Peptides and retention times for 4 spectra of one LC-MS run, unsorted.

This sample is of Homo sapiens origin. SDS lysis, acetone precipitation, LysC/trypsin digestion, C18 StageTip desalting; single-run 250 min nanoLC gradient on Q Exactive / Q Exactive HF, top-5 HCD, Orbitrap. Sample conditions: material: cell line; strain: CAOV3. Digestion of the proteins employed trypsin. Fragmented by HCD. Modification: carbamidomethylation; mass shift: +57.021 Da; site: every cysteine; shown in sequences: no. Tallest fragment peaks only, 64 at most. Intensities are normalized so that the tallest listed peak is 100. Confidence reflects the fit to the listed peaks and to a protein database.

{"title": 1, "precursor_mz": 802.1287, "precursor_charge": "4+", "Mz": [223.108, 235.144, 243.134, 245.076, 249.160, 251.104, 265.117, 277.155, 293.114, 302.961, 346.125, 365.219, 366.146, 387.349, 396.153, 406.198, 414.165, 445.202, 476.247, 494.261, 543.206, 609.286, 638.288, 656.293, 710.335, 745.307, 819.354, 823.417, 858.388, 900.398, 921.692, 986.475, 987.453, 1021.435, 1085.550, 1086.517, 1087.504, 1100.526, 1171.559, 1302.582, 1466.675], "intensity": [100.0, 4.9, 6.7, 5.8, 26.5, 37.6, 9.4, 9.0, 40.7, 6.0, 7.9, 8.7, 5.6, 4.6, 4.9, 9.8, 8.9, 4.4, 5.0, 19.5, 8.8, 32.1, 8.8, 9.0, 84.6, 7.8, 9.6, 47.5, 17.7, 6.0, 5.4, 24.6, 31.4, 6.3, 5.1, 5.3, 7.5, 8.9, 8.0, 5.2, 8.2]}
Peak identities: {"365.219": "y3 +FAK", "494.261": "y4 +E", "609.286": "y5 +D", "710.335": "y6 +T", "823.417": "y7 +L", "986.475": "y8 +Y", "1085.550": "y9 +V", "251.104": "b2 +SY", "414.165": "b3 +Y", "543.206": "b4 +E", "656.293": "b5 +L", "819.354": "b6 +Y", "1021.435": "b8 +MA", "858.388": "b14 2+", "476.247": "y4-H2O", "396.153": "b3-H2O", "638.288": "b5-H2O", "987.453": "b16-H2O 2+", "223.108": "a2", "243.134": "int. EL", "245.076": "int. DE", "249.160": "int. LY-CO", "265.117": "int. YE-CO", "277.155": "int. LY", "293.114": "int. YE", "346.125": "int. TDE", "366.146": "int. YMA", "406.198": "int. YEL"}
Likeliest peptide: SYYELYMAISDELHYLEVYLTDEFAK
Posterior probability: 99%
Elution time: 257.9 minutes

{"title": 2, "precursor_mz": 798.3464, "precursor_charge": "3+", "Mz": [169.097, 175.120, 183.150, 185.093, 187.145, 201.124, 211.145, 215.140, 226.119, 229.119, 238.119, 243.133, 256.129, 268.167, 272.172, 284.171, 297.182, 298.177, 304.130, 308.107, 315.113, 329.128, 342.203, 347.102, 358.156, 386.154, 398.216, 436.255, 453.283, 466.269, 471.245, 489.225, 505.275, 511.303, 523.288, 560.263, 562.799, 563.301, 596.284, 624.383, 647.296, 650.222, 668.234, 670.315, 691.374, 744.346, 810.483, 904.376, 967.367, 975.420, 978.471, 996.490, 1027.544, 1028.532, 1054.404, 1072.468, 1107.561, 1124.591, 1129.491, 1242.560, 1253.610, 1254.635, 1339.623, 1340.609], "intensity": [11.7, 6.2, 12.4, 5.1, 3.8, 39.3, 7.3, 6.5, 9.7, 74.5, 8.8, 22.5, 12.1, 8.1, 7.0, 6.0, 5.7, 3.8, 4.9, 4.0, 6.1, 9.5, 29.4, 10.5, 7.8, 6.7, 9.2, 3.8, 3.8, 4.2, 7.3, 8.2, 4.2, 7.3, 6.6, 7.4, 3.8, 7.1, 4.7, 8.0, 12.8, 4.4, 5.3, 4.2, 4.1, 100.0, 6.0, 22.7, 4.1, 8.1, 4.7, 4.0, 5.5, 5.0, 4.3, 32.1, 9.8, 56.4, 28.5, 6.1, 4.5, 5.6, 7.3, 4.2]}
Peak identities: {"175.120": "y1 +R", "272.172": "y2 +P", "489.225": "y4 +GC", "560.263": "y5 +A", "647.296": "y6 +S", "744.346": "y7 +P", "904.376": "y8 +C", "975.420": "y9 +A", "1072.468": "y10 +P", "1129.491": "y11 +G", "1242.560": "y12 +L", "1339.623": "y13 +P", "670.315": "y13 2+", "668.234": "b6", "967.367": "b9 +MPA", "1054.404": "b10 +S", "304.130": "b3-H2O", "650.222": "b6-H2O", "226.119": "int. GPA", "238.119": "int. PAS-H2O", "256.129": "int. PAS", "268.167": "int. PLG", "298.177": "int. SPL", "315.113": "int. GCP", "329.128": "int. PAC", "347.102": "int. CGE", "436.255": "int. PLGPA", "466.269": "int. PASPL", "523.288": "int. PASPLG", "596.284": "int. PLGPAC"}
Likeliest peptide: SSFCGEMPASPLGPACPSAGCPR
Posterior probability: 99%
Elution time: 143.2 minutes

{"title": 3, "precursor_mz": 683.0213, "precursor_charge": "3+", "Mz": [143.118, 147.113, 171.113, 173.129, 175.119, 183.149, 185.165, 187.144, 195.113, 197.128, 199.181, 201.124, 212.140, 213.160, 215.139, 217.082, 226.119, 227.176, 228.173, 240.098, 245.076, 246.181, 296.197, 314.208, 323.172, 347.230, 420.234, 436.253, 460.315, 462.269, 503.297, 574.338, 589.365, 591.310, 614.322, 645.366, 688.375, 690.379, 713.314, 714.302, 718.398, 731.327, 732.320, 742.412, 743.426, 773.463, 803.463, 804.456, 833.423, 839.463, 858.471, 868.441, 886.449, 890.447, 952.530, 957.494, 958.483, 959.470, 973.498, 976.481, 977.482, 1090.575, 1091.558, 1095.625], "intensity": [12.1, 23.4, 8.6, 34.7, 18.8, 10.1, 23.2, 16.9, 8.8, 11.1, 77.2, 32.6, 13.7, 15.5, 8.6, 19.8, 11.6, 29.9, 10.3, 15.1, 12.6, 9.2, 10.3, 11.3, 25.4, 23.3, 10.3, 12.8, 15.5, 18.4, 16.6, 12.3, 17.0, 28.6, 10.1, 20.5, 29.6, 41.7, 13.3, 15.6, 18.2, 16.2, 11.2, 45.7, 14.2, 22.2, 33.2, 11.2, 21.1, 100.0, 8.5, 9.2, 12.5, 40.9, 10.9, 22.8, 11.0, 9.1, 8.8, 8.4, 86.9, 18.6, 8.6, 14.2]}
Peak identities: {"147.113": "y1 +K", "246.181": "y2 +V", "347.230": "y3 +T", "460.315": "y4 +L", "589.365": "y5 +E", "718.398": "y6 +E", "833.423": "y7 +N[Deamidated]", "890.447": "y8 +G", "977.482": "y9 +S", "1090.575": "y10 +L", "227.176": "b2 +LI", "314.208": "b3 +S", "886.449": "b8", "957.494": "b9 +A", "228.173": "y2-H2O", "959.470": "y9-H2O", "958.483": "y18-H2O 2+", "296.197": "b3-H2O", "868.441": "b8-H2O", "199.181": "a2"}
Likeliest peptide: LISLTDENALSGN[Deamidated]EELTVK
Posterior probability: 99%
Elution time: 171.0 minutes

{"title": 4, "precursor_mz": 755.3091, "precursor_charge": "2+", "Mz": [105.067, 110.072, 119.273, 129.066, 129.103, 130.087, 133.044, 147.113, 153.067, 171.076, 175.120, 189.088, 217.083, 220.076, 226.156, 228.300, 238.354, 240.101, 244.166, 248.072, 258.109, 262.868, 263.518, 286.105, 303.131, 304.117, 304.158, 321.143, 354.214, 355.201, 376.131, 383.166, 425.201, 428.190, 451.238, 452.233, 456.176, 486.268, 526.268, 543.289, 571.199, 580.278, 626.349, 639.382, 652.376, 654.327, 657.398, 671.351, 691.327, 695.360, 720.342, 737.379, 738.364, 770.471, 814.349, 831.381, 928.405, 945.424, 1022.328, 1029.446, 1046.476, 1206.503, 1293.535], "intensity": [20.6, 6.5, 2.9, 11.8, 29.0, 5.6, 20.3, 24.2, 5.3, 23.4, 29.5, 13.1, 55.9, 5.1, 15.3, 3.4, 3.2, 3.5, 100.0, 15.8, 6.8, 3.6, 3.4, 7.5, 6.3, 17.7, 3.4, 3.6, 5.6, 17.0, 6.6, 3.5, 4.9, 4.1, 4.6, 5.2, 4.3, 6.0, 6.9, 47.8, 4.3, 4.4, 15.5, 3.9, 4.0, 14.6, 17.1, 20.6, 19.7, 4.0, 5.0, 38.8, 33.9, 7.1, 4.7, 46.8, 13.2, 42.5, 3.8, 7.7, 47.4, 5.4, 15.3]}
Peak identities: {"147.113": "y1 +K", "244.166": "y2 +P", "486.268": "y4 +NQ", "543.289": "y5 +G", "671.351": "y6 +Q", "831.381": "y7 +C", "945.424": "y8 +N", "1046.476": "y9 +T", "1206.503": "y10 +C", "1293.535": "y11 +S", "217.083": "b2 +TD", "304.117": "b3 +S", "129.103": "y1-H2O", "130.087": "y1-NH3", "226.156": "y2-H2O", "354.214": "y3-H2O", "355.201": "y3-NH3", "526.268": "y5-NH3", "654.327": "y6-NH3", "814.349": "y7-NH3", "928.405": "y8-NH3", "1029.446": "y9-NH3", "286.105": "b3-H2O", "189.088": "a2", "220.076": "int. SC-CO", "248.072": "int. SC", "376.131": "int. CTN", "428.190": "int. QGNQ", "133.044": "immonium C(cam)"}
Likeliest peptide: TDSCTNCQGNQPK
Posterior probability: 99%
Elution time: 13.8 minutes